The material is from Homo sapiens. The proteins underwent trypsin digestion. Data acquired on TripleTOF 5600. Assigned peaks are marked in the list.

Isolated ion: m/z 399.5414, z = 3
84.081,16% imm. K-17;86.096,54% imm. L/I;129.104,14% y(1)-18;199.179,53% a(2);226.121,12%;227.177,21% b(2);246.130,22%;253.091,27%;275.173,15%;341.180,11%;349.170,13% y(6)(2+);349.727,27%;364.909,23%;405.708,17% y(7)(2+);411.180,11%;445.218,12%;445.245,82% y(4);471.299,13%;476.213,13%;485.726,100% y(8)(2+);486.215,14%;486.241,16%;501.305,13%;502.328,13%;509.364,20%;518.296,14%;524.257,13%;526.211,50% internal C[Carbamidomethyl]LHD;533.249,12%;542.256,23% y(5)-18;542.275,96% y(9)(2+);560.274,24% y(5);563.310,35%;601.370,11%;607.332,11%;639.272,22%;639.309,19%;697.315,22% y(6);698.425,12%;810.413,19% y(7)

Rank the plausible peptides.
LLC[Carbamidomethyl]LHDPSNK
Chance of being right: 0.99